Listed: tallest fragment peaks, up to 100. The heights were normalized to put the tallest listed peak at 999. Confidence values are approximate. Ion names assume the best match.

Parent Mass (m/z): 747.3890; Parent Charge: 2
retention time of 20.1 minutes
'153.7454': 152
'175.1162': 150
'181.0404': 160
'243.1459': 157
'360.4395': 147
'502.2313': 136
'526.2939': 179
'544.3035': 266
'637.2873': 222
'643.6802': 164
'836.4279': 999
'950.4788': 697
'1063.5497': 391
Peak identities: y1+ +R 175.1162 | y7+ 836.4279 | y8+ +N 950.4788 | y9+ +L 1063.5497 | b5+ 544.3035 | b5-H2O+ 526.2939 | int. NK 243.1459
ID: TSNKLNPVSYNTR - 90%
PTMs: none
Molecular formula: C63H104N20O22
Cleavages seen: 4 of 12
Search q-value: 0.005
Precursor neutral mass: 1492.763 Da

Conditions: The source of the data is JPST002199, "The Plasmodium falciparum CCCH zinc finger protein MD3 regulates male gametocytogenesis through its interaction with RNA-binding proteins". Proteolytic enzyme: trypsin. Tandem mass spectra were obtained by HCD.